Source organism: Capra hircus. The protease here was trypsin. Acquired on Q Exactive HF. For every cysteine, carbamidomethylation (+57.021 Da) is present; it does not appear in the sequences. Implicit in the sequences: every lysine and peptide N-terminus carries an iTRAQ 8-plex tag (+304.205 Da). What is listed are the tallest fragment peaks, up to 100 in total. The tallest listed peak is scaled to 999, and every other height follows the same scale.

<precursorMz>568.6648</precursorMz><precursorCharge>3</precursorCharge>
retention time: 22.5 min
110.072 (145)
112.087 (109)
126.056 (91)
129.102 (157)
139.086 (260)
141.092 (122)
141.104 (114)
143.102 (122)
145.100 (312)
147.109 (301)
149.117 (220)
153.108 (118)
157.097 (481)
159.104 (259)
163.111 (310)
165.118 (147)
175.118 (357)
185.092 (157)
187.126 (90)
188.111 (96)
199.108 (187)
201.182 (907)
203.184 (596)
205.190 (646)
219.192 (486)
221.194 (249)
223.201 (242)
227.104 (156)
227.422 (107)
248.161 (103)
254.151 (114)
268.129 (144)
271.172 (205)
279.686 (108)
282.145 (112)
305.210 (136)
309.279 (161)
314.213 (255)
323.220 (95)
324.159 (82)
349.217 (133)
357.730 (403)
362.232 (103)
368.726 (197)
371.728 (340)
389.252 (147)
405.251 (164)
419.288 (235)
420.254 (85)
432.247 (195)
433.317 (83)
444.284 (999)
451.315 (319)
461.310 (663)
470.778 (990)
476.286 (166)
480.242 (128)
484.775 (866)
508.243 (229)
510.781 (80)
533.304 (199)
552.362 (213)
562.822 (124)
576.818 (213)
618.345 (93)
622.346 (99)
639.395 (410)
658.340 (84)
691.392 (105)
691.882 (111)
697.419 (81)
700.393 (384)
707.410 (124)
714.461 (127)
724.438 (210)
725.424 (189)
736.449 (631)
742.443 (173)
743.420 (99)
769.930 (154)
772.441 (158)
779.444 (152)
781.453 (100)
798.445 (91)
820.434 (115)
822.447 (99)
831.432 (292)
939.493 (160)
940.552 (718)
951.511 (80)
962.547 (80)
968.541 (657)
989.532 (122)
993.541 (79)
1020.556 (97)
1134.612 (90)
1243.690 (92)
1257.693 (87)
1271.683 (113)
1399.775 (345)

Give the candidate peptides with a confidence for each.
RPPSPEPSTK 0.99

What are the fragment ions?
451.315 [y1]; 552.362 [y2]; 639.395 [y3]; 736.449 [y4]; 368.726 [y4(2+)]; 962.547 [y6]; 1243.690 [y9]; 622.346 [y9(2+)]; 461.310 [b1]; 279.686 [b2(2+)]; 742.443 [b4]; 371.728 [b4(2+)]; 420.254 [b5(2+)]; 968.541 [b6]; 484.775 [b6(2+)]; 533.304 [b7(2+)]; 576.818 [b8(2+)]; 271.172 [b2-17(2+)]; 724.438 [b4-18]; 725.424 [b4-17]; 951.511 [b6-17]; 1134.612 [b8-18]; 618.345 [b9-18(2+)]; 433.317 [a1]; 940.552 [a6]; 282.145 [PPS internal]; 112.087 [immonium R-17]; 305.210 [tag ion]